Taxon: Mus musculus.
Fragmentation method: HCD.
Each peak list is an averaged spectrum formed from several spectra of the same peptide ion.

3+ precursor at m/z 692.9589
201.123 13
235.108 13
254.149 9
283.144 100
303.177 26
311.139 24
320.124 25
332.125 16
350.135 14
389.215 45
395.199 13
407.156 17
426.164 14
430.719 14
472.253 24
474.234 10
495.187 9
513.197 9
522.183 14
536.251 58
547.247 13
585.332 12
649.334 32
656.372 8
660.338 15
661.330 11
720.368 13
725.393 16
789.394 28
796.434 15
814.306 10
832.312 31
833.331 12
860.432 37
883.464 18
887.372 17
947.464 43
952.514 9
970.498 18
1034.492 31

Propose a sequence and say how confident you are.
YFDSFGDLSSAS[Phospho]AIM[Oxidation]GNAK (0.99)

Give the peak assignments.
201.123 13 y2-NH3+
235.108 13 int. SF
254.149 9 n/a
283.144 100 a2+
303.177 26 n/a
311.139 24 b2+
320.124 25 int. FGD
332.125 16 int. FDS-H2O
350.135 14 int. FDS
389.215 45 y4+
395.199 13 y8-H3PO4++
407.156 17 int. DSFG
426.164 14 b3+
430.719 14 y9-H3PO4++
472.253 24 y5-CH4SO+
474.234 10 y10-H3PO4++
495.187 9 b4-H2O+
513.197 9 b4+
522.183 14 n/a
536.251 58 y5+
547.247 13 n/a
585.332 12 y6-CH4SO+
649.334 32 y6+
656.372 8 y7-CH4SO+
660.338 15 n/a
661.330 11 n/a
720.368 13 y7+
725.393 16 n/a
789.394 28 y8-H3PO4+
796.434 15 n/a
814.306 10 b7-H2O+
832.312 31 b7+
833.331 12 n/a
860.432 37 y9-H3PO4+
883.464 18 n/a
887.372 17 y8+
947.464 43 y10-H3PO4+
952.514 9 n/a
970.498 18 n/a
1034.492 31 y11-H3PO4+

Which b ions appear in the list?
b2, b3, b4 and b7.

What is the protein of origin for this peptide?
Hemoglobin subunit beta-1 (Hbb-b1, P02088), residues 42 to 60.

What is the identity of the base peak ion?
Peak at m/z 283.144, assigned a2+: the first 2 residues (YF), charge 1+, minus CO.